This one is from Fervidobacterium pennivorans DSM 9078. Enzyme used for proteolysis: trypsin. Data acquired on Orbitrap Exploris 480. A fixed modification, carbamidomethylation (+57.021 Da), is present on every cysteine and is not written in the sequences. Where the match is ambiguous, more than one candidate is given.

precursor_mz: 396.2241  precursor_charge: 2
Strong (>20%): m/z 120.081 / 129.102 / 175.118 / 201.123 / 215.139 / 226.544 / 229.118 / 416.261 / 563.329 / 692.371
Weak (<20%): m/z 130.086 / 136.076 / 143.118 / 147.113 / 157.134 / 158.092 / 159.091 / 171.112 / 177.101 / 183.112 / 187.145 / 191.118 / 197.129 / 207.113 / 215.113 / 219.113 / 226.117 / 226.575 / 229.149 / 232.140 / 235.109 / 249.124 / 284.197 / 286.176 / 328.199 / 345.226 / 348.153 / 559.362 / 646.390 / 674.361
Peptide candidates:
* VEFAIGR	very high
Residues whose order the peaks leave open: none
Annotation:
| m/z | ion |
|---|---|
| 120.081 | immonium F |
| 143.118 | internal IG-CO |
| 158.092 | y1-NH3 |
| 171.112 | internal IG |
| 175.118 | y1 |
| 191.118 | internal FA-CO |
| 201.123 | a2 |
| 215.113 | y2-NH3 |
| 219.113 | internal FA |
| 229.118 | b2 |
| 232.140 | y2 |
| 328.199 | y3-NH3 |
| 345.226 | y3 |
| 348.153 | internal EFA |
| 416.261 | y4 |
| 563.329 | y5 |
| 674.361 | y6-H2O |
| 692.371 | y6 |